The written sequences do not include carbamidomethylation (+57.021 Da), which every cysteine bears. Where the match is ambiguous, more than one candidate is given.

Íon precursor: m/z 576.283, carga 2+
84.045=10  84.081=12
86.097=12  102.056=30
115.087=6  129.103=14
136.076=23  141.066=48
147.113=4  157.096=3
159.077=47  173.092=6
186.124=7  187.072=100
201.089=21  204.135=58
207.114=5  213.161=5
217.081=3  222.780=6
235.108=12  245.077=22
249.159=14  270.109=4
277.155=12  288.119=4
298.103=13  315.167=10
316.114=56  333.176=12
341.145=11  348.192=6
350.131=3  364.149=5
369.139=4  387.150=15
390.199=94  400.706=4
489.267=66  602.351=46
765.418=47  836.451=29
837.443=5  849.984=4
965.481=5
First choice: ADEAYLVGEGK
Assignment confidence: almost certain, 99%
Mods: none
Explained intensity: 90%
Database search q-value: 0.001
Protein match: Pyruvate carboxylase (pyc, Q9KWU4)
Organism: Bacillus subtilis
Peak labels:
- immonium E-H2O, 84.045
- immonium K-NH3, 84.081
- immonium L/I, 86.097
- immonium E, 102.056
- y1-H2O, 129.103
- immonium Y, 136.076
- y1, 147.113
- internal-VG, 157.096
- a2, 159.077
- internal-EA-CO, 173.092
- y2-H2O, 186.124
- b2, 187.072
- internal-EA, 201.089
- y2, 204.135
- internal-AY-CO, 207.114
- internal-LV, 213.161
- internal-DE-CO, 217.081
- internal-AY, 235.108
- internal-DE, 245.077
- internal-YL-CO, 249.159
- internal-YL, 277.155
- a3, 288.119
- b3-H2O, 298.103
- y3-H2O, 315.167
- b3, 316.114
- y3, 333.176
- internal-AYL, 348.192
- internal-EAY, 364.149
- b4-H2O, 369.139
- b4, 387.150
- y4, 390.199
- y5, 489.267
- y6, 602.351
- y7, 765.418
- y8, 836.451

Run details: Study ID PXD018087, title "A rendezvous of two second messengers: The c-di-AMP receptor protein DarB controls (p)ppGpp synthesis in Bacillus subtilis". Biological source: Bacillus subtilis subsp. subtilis str. 168. Conditions of this sample: strain: 168; material: affinity pull-down eluate; extract: SDS-PAGE gel band, in-gel trypsin digest. The peptides result from digestion with trypsin. Fragmentation used: HCD.